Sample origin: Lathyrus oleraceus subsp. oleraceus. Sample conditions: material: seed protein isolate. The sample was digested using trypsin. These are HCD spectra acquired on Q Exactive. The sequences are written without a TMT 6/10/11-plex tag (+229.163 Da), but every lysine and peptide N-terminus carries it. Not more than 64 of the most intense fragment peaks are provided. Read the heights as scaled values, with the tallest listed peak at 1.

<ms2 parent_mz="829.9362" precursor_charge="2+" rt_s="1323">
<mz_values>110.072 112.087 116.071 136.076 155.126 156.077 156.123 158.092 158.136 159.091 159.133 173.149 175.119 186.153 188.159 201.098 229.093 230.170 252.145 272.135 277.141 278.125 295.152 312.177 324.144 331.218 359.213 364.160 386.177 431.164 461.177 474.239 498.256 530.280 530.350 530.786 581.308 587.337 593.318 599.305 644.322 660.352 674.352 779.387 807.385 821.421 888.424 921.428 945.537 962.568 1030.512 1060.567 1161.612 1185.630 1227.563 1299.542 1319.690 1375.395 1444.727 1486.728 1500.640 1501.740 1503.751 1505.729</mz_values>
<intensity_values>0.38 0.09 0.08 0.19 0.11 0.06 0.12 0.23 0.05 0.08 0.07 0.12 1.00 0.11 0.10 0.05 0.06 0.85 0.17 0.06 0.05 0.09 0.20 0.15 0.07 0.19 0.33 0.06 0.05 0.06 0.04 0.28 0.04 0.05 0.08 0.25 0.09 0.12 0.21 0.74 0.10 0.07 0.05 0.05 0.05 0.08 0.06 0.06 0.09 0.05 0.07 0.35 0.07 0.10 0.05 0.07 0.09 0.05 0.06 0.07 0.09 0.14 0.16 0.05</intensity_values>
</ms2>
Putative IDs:
1. EDKNDTWHR: confident
Formula: C66[13C]8H113N19[15N]2O22; Intensity explained: 66%; Bonds covered: 7 of 8; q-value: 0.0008; Observed mass: 1657.858 Da
Fragment annotation:
175.119 → y(1)
230.170 → whole tag
599.305 → y(4)
110.072 → Imm-H
1060.567 → b(5)
359.213 → b(1)
474.239 → b(2)
530.786 → b(5)^2
158.092 → y(1)-NH3
593.318 → y(7)^2
295.152 → y(2)-NH3
331.218 → a(1)
312.177 → y(2)
587.337 → int. DKN
1185.630 → y(7)
112.087 → Imm-R-NH3
581.308 → b(6)^2
945.537 → b(4)
821.421 → parent-NH3^2
159.091 → Imm-W
1161.612 → b(6)
324.144 → int. WH
674.352 → b(7)^2
498.256 → y(3)